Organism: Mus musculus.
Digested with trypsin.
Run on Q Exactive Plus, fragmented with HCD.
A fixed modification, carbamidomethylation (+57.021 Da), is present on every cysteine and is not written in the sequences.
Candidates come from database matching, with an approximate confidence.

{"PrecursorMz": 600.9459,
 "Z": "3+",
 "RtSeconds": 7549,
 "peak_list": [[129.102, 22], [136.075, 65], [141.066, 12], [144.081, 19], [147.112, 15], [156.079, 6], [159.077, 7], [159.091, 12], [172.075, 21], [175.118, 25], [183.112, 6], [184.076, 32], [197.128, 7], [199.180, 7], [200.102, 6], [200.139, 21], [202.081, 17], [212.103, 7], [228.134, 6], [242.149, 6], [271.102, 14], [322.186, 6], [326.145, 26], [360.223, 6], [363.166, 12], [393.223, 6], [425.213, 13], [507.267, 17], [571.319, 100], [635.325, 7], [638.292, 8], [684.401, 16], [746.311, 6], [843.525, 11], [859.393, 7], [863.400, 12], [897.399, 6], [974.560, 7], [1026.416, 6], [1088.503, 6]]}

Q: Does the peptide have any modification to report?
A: Yes. Modification(s): oxidation on M10.

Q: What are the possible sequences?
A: ADYAQLLEDM(+15.99)QNAFR (0.99)

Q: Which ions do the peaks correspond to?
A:
136.075	Imm-Y
175.118	y1
507.267	y4
363.166	YAQ internal
159.077	a2
635.325	y5
393.223	y3
322.186	y2
1026.416	y8

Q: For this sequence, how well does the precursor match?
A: Error +0.6 ppm vs. calculated m/z 600.9456.

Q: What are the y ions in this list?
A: y1, y2, y3, y4, y5 and y8.

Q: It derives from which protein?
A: V-type proton ATPase catalytic subunit A (Atp6v1a, P50516), residues 599 to 613.

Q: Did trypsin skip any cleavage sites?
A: The peptide contains none.